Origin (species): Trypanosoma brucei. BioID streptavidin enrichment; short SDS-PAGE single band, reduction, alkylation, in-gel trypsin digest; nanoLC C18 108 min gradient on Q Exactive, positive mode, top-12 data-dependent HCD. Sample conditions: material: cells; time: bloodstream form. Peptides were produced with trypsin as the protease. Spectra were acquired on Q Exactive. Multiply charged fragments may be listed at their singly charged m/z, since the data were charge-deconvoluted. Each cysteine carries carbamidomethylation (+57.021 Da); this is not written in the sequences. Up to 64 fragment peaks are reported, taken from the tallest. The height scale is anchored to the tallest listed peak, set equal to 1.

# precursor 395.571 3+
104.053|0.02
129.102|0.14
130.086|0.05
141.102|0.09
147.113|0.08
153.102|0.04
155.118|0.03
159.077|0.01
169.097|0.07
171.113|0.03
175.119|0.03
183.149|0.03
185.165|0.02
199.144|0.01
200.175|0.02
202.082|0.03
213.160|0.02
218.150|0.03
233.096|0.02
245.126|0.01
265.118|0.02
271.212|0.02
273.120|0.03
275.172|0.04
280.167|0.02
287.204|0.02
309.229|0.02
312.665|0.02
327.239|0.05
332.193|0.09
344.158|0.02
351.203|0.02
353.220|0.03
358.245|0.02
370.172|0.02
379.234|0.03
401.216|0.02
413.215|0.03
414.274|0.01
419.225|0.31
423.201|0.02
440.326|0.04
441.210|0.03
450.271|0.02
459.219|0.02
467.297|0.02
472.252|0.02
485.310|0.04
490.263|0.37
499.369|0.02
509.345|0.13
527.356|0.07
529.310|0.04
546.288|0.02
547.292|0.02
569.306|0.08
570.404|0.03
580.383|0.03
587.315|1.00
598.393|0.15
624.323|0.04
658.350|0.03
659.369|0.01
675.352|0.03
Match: KVVISAPASGGAK - near certain
Modified residues: none
Formula: C52H93N15O16
Theoretical neutral mass: 1183.6925 Da
Explained intensity: 80%
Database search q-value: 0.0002
Measured neutral mass: 1183.691 Da
Residues whose order the peaks leave open: K1-V3
Labelled peaks:
y1-18 129.102
y1-17 130.086
int. AP-28 141.102
y1 147.113
b3-18(2+) 155.118
int. SA 159.077
int. AP 169.097
int. VI-28 185.165
int. VV 199.144
a2 200.175
int. SGG 202.082
int. VI 213.160
y2 218.150
int. ASGG 273.120
y3 275.172
b3-18 309.229
b3 327.239
y4 332.193
int. PASGG 370.172
y5-18 401.216
y5 419.225
b4 440.326
int. PASGGA 441.210
y6-18 472.252
y6 490.263
b5-18 509.345
b5 527.356
y7-18 569.306
b6-18 580.383
y7 587.315
b6 598.393
y8 658.350